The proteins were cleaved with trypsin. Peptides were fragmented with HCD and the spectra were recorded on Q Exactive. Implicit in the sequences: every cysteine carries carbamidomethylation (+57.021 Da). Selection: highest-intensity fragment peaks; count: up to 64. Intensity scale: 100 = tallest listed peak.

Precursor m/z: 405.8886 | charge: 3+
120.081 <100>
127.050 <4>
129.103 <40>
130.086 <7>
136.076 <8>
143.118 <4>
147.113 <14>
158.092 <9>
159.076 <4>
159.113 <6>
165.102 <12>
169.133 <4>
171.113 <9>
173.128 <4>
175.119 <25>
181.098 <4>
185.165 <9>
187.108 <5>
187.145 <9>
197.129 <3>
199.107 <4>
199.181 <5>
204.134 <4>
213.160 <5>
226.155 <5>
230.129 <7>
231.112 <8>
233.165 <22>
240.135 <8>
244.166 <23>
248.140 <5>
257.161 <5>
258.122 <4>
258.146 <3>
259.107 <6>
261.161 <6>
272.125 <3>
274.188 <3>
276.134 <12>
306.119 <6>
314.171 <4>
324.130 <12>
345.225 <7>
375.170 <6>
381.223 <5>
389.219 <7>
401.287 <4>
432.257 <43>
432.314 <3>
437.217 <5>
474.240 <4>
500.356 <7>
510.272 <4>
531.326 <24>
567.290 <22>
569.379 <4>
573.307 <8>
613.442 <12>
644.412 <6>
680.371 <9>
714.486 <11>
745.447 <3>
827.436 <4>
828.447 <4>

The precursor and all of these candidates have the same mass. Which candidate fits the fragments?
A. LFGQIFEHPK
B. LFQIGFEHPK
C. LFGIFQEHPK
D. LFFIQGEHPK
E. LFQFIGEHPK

Answer: E (LFQFIGEHPK). b and y ions matched: 5 for A, 7 for B, 5 for C, 6 for D and 9 for E.

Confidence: very strong, 99%
Fragment matches:
120.08,immonium F
129.10,y1-H2O
130.09,y1-NH3
147.11,y1
226.16,y2-H2O
233.17,a2
244.17,y2
261.16,b2
306.12,internal-GEH-H2O
324.13,internal-GEH
381.22,y3
389.22,b3
437.22,internal-IGEH
510.27,y4
567.29,y5
680.37,y6
827.44,y7